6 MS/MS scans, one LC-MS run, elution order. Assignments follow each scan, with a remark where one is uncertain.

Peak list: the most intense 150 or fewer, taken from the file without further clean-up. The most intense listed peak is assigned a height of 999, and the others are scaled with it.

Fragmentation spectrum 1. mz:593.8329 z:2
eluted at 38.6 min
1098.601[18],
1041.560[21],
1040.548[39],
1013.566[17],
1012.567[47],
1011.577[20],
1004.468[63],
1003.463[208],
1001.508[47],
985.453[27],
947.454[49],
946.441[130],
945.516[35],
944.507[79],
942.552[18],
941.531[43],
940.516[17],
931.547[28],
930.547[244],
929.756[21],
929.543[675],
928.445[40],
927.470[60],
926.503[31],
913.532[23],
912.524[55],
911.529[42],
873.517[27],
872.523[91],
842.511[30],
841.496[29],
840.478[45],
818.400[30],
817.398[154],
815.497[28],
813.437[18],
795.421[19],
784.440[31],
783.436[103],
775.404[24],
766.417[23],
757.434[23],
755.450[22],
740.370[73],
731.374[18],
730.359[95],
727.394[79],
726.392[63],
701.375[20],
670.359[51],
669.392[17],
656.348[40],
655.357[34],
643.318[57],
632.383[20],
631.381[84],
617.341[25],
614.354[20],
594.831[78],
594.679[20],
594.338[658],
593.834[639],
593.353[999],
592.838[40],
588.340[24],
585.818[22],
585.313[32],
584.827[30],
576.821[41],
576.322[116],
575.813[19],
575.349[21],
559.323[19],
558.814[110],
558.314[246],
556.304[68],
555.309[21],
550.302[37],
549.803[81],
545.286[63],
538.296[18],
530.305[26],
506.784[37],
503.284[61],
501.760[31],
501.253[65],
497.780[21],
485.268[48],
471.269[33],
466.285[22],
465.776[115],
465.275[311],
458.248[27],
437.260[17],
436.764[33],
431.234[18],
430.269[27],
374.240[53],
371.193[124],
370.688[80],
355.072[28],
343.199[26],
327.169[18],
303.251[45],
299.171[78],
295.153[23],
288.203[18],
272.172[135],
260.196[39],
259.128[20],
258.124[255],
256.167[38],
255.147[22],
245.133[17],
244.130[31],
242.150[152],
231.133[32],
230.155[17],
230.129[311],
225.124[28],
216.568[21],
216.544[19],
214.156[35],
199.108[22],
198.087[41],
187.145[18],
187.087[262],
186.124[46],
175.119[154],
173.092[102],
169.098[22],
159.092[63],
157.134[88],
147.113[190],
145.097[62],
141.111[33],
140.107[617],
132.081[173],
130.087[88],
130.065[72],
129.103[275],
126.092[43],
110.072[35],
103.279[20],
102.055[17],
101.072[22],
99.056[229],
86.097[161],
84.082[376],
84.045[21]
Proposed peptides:
#1 AWGGK(+56.03)KENLK (90%)
Backbone bonds with an ion: 9 of 9; From protein: Fructose-bisphosphate aldolase A (ALDOA, P04075); Taxon: Homo sapiens; Order taken from the database: none
Fragment assignments:
- E-H2O immonium, 84.045
- K-NH3 immonium, 84.082
- L/I immonium, 86.097
- E immonium, 102.055
- y1-H2O, 129.103
- y1-NH3, 130.087
- y1, 147.113
- W immonium, 159.092
- a2, 230.129
- a2 M+1, 231.133
- b2, 258.124
- b2 M+1, 259.128
- y2, 260.196
- GGK(+56.03) internal, 299.171
- y3, 374.240
- y7++, 436.764
- y8++, 465.275
- y8++ M+1, 465.776
- y4-H2O, 485.268
- y4, 503.284
- y9-NH3++, 549.803
- y9-NH3++ M+1, 550.302
- y9++, 558.314
- y9++ M+1, 558.814
- parent-H2O++, 584.827
- parent++, 593.834
- parent++ M+1, 594.338
- y5-NH3, 614.354
- y5, 631.381
- y5 M+1, 632.383
- b7-H2O, 795.421
- y6, 815.497
- y7, 872.523
- y8-H2O, 911.529
- y8-NH3, 912.524
- y8-NH3 M+1, 913.532
- b8, 927.470
- y8, 929.543
- y8 M+1, 930.547
- y8 M+2, 931.547
- b9, 1040.548
- b9 M+1, 1041.560
- y9-NH3, 1098.601

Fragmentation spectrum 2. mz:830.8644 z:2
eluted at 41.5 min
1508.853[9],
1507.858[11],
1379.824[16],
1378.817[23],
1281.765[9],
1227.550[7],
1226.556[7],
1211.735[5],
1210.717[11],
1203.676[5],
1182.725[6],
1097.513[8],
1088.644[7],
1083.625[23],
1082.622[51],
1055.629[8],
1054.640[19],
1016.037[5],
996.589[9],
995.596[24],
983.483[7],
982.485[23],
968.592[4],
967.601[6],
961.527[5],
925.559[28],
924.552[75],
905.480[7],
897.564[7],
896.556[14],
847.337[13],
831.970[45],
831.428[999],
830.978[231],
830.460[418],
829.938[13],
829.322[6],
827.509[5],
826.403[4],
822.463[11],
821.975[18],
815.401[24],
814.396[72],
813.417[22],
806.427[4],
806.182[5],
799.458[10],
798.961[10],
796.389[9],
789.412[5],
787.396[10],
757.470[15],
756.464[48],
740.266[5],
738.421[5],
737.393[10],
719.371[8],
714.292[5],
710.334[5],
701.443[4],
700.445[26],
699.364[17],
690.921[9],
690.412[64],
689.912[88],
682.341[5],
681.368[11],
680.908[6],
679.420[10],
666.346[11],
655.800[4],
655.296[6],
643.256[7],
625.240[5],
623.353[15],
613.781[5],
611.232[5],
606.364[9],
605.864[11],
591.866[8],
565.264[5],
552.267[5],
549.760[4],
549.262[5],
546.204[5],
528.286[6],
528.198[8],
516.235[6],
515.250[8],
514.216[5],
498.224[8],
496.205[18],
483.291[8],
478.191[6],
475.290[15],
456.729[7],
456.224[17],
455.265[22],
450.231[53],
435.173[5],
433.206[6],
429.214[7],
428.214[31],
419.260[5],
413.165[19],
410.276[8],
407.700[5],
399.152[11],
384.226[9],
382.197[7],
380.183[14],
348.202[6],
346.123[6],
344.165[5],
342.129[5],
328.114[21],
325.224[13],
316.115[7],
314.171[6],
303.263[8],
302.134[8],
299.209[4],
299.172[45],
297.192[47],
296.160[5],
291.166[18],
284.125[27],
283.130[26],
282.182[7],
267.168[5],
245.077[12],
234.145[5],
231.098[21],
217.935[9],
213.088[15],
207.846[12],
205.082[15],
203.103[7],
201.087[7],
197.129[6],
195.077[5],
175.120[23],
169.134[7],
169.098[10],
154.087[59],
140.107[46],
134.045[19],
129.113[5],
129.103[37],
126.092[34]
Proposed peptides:
#1 NK(+56.03)ESK(+56.03)DPADETEAD (90%)
Backbone bonds with an ion: 11 of 13; From protein: Stathmin (STMN1, P16949); Taxon: Homo sapiens; Order taken from the database: N1-K2, T11-E12
Fragment assignments:
- y1, 134.045
- y2, 205.082
- b2, 299.172
- y3-H2O, 316.115
- b3, 428.214
- b3 M+1, 429.214
- y4, 435.173
- b7++, 456.224
- b7++ M+1, 456.729
- b4-NH3, 498.224
- b4, 515.250
- y5-H2O, 546.204
- b9++, 549.262
- b9++ M+1, 549.760
- b10++, 613.781
- b11-H2O++, 655.296
- b11-H2O++ M+1, 655.800
- b5-NH3, 682.341
- b5, 699.364
- b6-H2O, 796.389
- b6, 814.396
- b6 M+1, 815.401
- y8, 847.337
- b8, 982.485
- b8 M+1, 983.483
- b9, 1097.513
- b10, 1226.556
- b10 M+1, 1227.550

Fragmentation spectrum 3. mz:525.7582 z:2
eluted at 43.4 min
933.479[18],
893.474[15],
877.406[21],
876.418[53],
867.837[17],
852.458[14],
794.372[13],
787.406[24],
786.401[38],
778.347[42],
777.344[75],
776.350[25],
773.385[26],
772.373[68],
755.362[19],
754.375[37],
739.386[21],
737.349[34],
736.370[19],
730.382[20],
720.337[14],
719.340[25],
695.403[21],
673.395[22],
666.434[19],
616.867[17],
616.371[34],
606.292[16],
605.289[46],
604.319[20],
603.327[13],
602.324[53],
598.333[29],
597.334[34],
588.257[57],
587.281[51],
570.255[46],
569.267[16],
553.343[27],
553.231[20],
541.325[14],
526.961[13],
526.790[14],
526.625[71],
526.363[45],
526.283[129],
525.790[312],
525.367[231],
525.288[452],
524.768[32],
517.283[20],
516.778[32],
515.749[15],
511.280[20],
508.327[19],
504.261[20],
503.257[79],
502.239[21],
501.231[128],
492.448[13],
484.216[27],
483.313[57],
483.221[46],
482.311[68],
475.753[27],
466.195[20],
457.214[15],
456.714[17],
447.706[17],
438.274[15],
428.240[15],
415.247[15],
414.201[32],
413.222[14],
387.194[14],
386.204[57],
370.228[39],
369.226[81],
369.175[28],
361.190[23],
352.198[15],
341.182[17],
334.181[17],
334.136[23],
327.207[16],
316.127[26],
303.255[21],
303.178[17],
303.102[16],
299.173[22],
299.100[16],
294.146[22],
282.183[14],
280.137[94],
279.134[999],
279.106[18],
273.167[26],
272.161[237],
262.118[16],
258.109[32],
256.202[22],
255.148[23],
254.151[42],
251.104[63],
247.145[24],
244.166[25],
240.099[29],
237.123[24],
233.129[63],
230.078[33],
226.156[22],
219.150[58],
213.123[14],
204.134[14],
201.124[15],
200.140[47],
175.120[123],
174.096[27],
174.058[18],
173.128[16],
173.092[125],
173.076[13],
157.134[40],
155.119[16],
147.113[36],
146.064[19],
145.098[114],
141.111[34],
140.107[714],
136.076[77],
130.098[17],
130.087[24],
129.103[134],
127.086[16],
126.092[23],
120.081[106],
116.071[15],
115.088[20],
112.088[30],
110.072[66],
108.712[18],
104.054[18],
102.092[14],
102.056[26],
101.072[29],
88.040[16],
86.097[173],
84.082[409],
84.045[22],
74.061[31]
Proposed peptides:
#1 SK(+56.03)NDSK(+56.03)PY (90%)
Backbone bonds with an ion: 5 of 7; Order taken from the database: S1-K2, P7-Y8
Fragment assignments:
- D immonium, 88.040
- Y immonium, 136.076
- a2, 244.166
- b2-H2O, 254.151
- b2, 272.161
- b2 M+1, 273.167
- y2, 279.134
- y2 M+1, 280.137
- b3-NH3, 369.175
- b3, 386.204
- K(+56.03)ND internal, 414.201
- b4-H2O, 483.221
- b4, 501.231
- b4 M+1, 502.239
- b5-H2O, 570.255
- b5, 588.257
- b6-H2O, 754.375
- b6-NH3, 755.362

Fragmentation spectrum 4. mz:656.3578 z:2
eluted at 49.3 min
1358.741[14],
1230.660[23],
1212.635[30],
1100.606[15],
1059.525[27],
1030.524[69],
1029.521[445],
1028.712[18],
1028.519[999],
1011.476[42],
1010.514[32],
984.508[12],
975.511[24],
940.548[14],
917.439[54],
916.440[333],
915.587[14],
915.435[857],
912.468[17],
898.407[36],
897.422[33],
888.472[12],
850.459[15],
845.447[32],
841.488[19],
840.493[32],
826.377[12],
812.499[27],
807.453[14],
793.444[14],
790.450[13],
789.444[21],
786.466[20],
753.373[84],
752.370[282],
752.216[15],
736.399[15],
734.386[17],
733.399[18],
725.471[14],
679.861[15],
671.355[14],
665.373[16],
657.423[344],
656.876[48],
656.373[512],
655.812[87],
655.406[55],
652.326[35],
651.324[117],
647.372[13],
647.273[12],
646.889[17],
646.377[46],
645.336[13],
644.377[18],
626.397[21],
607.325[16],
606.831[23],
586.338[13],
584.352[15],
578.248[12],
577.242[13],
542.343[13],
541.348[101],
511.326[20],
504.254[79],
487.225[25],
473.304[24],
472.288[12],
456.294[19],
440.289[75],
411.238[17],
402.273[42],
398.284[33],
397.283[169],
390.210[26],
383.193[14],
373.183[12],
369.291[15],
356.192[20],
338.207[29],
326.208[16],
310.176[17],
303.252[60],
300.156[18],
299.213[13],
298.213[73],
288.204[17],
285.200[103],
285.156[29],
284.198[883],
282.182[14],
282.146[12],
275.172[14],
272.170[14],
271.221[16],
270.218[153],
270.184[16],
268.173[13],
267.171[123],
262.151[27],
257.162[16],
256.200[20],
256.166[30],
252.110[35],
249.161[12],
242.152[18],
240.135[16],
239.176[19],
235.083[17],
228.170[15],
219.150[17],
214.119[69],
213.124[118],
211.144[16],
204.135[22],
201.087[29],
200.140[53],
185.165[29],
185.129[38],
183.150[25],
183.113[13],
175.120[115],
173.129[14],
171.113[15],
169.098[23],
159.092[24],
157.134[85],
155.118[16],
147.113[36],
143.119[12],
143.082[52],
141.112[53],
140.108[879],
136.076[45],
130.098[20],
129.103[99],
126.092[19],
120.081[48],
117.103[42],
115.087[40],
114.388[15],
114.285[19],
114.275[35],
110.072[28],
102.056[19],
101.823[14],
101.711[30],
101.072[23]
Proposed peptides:
#1 VK(+56.03)IYTFNQSR (90%)
Backbone bonds with an ion: 9 of 9; From protein: UTP--glucose-1-phosphate uridylyltransferase (UGP2, Q16851); Taxon: Homo sapiens; Order taken from the database: none
Fragment assignments:
- Q immonium, 101.072
- F immonium, 120.081
- Y immonium, 136.076
- y1, 175.120
- a2, 256.200
- y2, 262.151
- b2-NH3, 267.171
- b2-NH3 M+1, 268.173
- K(+56.03)I-CO internal, 270.218
- K(+56.03)I-CO internal M+1, 271.221
- b2, 284.198
- b2 M+1, 285.200
- K(+56.03)I internal, 298.213
- a3, 369.291
- y3-NH3, 373.183
- y3, 390.210
- b3, 397.283
- b3 M+1, 398.284
- y4-NH3, 487.225
- y4, 504.254
- y5, 651.324
- y5 M+1, 652.326
- y6, 752.370
- y6 M+1, 753.373
- y7-H2O, 897.422
- y7-NH3, 898.407
- y7, 915.435
- y7 M+1, 916.440
- y7 M+2, 917.439
- y8-H2O, 1010.514
- y8, 1028.519
- y8 M+1, 1029.521
- y8 M+2, 1030.524
- y9, 1212.635

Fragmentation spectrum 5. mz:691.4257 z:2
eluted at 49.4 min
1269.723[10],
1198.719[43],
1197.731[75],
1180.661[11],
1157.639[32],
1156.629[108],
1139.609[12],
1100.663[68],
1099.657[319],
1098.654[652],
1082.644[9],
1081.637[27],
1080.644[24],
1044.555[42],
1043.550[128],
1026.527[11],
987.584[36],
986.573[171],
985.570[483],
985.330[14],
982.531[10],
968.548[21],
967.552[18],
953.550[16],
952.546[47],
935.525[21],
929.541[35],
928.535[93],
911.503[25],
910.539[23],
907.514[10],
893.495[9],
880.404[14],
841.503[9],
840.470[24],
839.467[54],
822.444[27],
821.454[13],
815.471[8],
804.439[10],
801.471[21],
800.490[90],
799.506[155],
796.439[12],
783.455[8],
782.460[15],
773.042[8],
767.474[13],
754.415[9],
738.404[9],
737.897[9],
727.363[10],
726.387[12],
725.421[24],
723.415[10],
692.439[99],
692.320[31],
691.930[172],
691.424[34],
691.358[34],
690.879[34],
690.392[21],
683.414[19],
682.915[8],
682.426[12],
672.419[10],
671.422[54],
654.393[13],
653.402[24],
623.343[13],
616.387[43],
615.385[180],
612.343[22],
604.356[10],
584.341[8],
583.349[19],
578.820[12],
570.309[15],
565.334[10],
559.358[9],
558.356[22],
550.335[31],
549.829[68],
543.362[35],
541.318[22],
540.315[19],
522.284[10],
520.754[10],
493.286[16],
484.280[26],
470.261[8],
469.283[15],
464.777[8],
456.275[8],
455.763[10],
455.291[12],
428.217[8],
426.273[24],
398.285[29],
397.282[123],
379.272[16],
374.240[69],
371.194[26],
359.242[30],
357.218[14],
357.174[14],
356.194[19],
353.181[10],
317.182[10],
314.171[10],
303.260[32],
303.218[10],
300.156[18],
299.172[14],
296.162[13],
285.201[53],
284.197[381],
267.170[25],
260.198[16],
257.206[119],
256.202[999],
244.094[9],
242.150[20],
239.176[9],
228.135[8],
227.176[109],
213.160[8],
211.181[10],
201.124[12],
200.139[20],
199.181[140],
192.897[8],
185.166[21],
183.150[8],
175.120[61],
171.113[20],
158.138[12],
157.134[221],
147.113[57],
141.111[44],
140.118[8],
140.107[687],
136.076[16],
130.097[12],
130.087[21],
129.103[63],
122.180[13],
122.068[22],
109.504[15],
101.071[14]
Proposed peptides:
#1 K(+56.03)EGLLGLQNLLK (40%)
#2 something unlisted (60%)
Fragment assignments:
- Q immonium, 101.071
- y1-H2O, 129.103
- y1-NH3, 130.087
- y1, 147.113
- a1, 157.134
- a1 M+1, 158.138
- y2, 260.198
- b2-H2O, 296.162
- b2, 314.171
- b3-H2O, 353.181
- b3, 371.194
- b4, 484.280
- y5, 615.385
- y5 M+1, 616.387
- b6, 654.393
- parent-H2O++, 682.426
- parent-NH3++, 682.915
- parent++, 691.424
- b7, 767.474
- y11, 1197.731

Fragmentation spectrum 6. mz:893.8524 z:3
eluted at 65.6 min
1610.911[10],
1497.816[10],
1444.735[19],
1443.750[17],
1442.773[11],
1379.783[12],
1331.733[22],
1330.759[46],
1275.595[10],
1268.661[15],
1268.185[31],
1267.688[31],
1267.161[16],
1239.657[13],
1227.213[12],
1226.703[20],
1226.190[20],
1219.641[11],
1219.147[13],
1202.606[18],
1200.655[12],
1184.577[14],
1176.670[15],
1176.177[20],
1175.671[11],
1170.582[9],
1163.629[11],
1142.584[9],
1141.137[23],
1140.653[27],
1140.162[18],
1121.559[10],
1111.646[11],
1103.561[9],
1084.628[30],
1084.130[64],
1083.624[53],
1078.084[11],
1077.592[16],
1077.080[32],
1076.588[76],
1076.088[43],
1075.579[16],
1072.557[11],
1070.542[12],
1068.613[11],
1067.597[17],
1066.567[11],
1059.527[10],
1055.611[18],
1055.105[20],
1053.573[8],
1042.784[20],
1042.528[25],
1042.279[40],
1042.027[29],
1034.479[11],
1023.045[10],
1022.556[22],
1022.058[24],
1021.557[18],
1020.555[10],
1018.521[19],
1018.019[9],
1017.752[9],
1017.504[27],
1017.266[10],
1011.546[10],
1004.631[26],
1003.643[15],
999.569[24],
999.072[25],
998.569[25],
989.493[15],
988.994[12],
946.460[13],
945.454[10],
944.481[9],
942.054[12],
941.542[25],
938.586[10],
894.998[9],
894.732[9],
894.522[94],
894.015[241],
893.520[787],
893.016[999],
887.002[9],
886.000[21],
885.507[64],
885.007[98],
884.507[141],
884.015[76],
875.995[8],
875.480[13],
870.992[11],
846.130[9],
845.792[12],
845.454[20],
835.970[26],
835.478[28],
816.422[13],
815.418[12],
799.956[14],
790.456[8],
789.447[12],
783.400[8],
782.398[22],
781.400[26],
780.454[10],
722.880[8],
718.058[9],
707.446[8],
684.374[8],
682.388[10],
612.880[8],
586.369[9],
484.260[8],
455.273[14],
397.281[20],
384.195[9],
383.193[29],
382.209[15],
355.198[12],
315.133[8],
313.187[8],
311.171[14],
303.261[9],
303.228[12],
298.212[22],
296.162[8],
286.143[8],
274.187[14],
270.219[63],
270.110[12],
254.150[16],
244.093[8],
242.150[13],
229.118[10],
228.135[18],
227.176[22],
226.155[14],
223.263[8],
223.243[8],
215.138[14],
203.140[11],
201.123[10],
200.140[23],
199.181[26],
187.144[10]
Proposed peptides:
#1 NLTALGLNLVASGGTAK(+56.03)ALRDAGLAVR with an M+1 precursor (40%)
#2 something unlisted (60%)
Fragment assignments:
- a2, 200.140
- b2, 228.135
- y2, 274.187
- b3-H2O, 311.171
- b4-H2O, 382.209
- b4-NH3, 383.193
- b4-NH3 M+1, 384.195
- y6, 586.369
- y7-NH3, 684.374
- y16++, 799.956
- y17++, 835.478
- y18-H2O++, 875.995
- parent+++, 893.520
- y19++, 941.542
- y20++, 998.569
- y20++ M+1, 999.072
- y20++ M+2, 999.569
- y21++, 1055.105
- y21++ M+1, 1055.611
- y22++, 1083.624
- y22++ M+1, 1084.130
- y22++ M+2, 1084.628
- y23++, 1140.162
- y24++, 1175.671
- y24++ M+1, 1176.177
- y24++ M+2, 1176.670
- y25++, 1226.190

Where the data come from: The sample originates from Homo sapiens. Sample details: strain: U2OS; material: cells (histone gel bands from total extract). Proteins were cut into peptides with trypsin. The mass spectrometer used was Q Exactive HF, with HCD as the fragmentation method.